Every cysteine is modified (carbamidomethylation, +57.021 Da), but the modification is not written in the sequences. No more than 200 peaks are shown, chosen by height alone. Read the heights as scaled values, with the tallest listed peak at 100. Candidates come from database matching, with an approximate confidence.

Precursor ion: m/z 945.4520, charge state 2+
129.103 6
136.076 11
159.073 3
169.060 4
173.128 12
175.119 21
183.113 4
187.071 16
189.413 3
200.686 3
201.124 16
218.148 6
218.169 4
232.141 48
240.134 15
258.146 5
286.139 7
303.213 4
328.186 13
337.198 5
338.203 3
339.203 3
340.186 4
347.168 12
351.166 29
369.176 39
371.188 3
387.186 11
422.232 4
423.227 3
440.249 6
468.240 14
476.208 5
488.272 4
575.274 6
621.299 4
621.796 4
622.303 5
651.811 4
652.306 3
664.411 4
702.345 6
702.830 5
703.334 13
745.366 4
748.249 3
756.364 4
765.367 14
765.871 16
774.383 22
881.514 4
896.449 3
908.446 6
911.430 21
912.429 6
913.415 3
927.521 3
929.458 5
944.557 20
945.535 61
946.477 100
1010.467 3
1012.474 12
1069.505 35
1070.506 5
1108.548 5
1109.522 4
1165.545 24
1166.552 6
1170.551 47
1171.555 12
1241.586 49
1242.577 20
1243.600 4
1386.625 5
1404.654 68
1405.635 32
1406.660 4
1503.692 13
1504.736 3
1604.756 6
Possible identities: {"EGVTVYATGTHAQVEDGR": "99%"}
Mods: none
Calculated mass: 1888.8915 Da
Error: -1.1 ppm
Matched intensity: 55%
Protein match: Pyrroline-5-carboxylate reductase 1, mitochondrial (Pycr1, Q922W5)
Interpreted peaks:
175.119	y1
232.141	y2
347.168	y3
476.208	y4
575.274	y5
703.334	y6
774.383	y7
911.430	y8
1012.474	y9
1069.505	y10
1170.551	y11
1241.586	y12
621.299	y12^2
1404.654	y13
702.830	y13^2
1503.692	y14
1604.756	y15
187.071	b2
286.139	b3
387.186	b4
756.364	y7-H2O
1386.625	y13-H2O
169.060	b2-H2O
369.176	b4-H2O
468.240	b5-H2O
702.345	b7-H2O
258.146	a3
173.128	internal-VT-CO
183.113	internal-VT-H2O
201.124	internal-VT
136.076	Y immonium
621.796	y12^2 iso1
622.303	y12^2 iso2
912.429	y8 iso1
1070.506	y10 iso1
1171.555	y11 iso1

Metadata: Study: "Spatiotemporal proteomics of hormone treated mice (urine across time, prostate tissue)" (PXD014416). Material from Mus musculus was analysed. A mouse model of hormone-induced urinary dysfunction (bladder outlet obstruction) was studied by label-free proteomics. Urine was collected from the same mice before and after 2, 4 and 8 weeks of hormone pellet treatment, and prostate tissue from treated and untreated mice was collected after 8 weeks. Urine: 3 kDa filter, urea in-solution trypsin digestion, C18 desalting. Prostate: SDS/deoxycholate homogenization, 30 kDa filter-aided trypsin digestion, SCX and C18 cleanup. NanoLC C18, Q Exactive HF, top-15 DDA HCD, label-free. Conditions of this sample: material: prostate; treatment: untreated; time: 8 weeks. The protease used was trypsin. MS2 fragmentation method: HCD.